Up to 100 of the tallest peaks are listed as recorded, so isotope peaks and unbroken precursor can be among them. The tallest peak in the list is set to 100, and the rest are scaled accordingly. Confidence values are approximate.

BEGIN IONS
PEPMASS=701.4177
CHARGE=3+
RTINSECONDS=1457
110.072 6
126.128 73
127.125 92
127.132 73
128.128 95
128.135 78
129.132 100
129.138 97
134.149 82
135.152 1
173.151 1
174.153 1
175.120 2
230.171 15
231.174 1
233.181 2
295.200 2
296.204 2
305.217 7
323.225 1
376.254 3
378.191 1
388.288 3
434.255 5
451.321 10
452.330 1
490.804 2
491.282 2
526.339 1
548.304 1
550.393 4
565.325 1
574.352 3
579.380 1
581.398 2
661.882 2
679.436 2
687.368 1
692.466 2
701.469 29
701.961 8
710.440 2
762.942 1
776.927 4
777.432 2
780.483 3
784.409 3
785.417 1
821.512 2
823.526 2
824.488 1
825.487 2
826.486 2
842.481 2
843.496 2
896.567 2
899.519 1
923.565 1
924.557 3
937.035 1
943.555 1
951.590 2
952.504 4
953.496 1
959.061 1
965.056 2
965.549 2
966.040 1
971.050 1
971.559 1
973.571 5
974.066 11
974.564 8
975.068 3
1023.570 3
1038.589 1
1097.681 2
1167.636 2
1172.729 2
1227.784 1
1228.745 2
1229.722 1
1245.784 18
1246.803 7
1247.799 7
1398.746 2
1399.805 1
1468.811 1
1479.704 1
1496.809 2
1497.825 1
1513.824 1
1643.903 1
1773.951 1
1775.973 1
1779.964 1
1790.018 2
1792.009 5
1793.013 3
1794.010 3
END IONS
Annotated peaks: 451.321 y1+ +K[TMTpro], 550.393 y2+ +V, 679.436 y3+ +E, 780.483 y4+ +T, 1023.570 y6+ +NE, 434.255 b1+ +[TMTpro]-E, 491.282 b2+ +G, 548.304 b3+ +G, 490.804 b4++ +K[TMTpro], 661.882 b7++ +VNE, 776.927 b9++ +TE, 305.217 tag ion, 126.128 tag reporter, 127.125 tag reporter, 127.132 tag reporter, 128.128 tag reporter, 128.135 tag reporter, 129.132 tag reporter, 129.138 tag reporter, 134.149 tag reporter, 135.152 tag reporter, 777.432 b9++ isotope
First choice: [TMTpro]-EGGK[TMTpro]VNETEVK[TMTpro]
Reliability: 99%
Modifications: a TMTpro tag on the N-terminus, a TMTpro tag on K4 and a TMTpro tag on K11 | Calculated mass: 2101.2201 Da | Mass error: +5.3 ppm | Bonds covered: 9 of 10 | Source protein: Microtubule-associated protein 2 (Map2, P20357) | Location: 1107-1117 | Neutral mass: 2101.231 Da | Residues the ladder does not order: N6-E7

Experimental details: Taxonomy: Mus musculus. Sample conditions: material: medial prefrontal cortex. Proteolytic enzyme: trypsin. Run on Orbitrap Fusion Lumos.